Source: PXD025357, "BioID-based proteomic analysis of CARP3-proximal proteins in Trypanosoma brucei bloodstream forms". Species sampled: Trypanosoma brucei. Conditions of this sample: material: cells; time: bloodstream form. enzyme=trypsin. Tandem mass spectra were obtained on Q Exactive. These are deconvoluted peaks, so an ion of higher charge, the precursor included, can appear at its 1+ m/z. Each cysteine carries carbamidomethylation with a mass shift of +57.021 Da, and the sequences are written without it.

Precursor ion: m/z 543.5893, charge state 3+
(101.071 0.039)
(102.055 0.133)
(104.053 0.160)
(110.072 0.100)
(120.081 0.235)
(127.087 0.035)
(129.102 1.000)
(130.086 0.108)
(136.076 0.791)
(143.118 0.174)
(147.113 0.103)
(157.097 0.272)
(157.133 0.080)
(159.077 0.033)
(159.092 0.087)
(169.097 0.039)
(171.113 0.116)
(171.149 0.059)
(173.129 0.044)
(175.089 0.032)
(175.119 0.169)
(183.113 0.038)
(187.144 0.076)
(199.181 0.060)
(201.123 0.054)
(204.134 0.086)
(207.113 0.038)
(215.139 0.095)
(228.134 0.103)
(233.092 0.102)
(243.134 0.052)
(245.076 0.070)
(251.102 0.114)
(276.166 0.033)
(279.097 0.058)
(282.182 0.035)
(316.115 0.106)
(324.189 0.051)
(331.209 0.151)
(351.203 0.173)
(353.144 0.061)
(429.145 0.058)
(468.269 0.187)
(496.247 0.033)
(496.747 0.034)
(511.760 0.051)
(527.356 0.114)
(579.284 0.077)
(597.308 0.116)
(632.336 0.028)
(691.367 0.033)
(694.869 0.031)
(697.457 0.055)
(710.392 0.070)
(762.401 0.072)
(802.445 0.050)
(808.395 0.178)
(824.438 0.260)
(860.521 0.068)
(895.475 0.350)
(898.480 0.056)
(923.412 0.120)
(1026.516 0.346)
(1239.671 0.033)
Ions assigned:
E immonium: 102.06
M immonium: 104.05
H immonium: 110.07
a2: 129.10
b2: 157.10
y1: 175.12
int(LE-CO): 215.14
int(NL): 228.13
int(LE): 243.13
int(ED): 245.08
int(EDA): 316.12
y3: 331.21
y4: 468.27
y10 2+: 579.28
y5: 597.31
y6: 710.39
y7: 824.44
y8: 895.48
y9: 1026.52
Candidate peptides:
1) GVEDAMMANLEHGVR 99%
Elemental formula: C66H109N21O23S2
Monoisotopic mass: 1627.7447 Da
Intensity explained: 49%
Bonds covered: 10 of 14
Protein's organism: Trypanosoma brucei
Neutral mass: 1627.746 Da
Order not fixed by the main ion series: G1-V2, E3-A5, G13-V14